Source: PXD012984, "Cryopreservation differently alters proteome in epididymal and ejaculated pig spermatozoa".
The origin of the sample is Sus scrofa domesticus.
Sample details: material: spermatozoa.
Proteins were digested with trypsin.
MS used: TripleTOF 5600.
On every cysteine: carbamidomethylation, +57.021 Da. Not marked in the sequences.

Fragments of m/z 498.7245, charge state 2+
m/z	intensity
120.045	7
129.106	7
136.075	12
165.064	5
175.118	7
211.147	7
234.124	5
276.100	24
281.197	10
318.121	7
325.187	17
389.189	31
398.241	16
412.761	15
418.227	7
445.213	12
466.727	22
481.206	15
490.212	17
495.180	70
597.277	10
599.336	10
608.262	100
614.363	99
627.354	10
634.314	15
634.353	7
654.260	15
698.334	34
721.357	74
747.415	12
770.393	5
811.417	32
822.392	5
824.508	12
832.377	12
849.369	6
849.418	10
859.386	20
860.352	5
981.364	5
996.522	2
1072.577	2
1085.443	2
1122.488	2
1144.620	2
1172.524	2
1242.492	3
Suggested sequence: M(ox)QIICCR
Match confidence: high
Molecular formula: C38H69N13O12S3; Calculated mass: 995.4351 Da; Precursor error: -0.6 ppm; Backbone bonds with an ion: 5 of 6; Source protein: Acrosomal vesicle protein 1 (ACRV1, D3K5J6); Residues: 258-264; Species: Sus scrofa; Precursor neutral mass: 995.434 Da; Order taken from the database: none
Matched peaks: 175.118 -> y1, 276.100 -> b2, 318.121 -> y2-NH3, 325.187 -> b3-CH4SO, 389.189 -> b3, 466.727 -> prec-CH4SO++, 490.212 -> prec-NH3++, 495.180 -> y3, 608.262 -> y4, 721.357 -> y5, 832.377 -> y6-NH3, 849.418 -> y6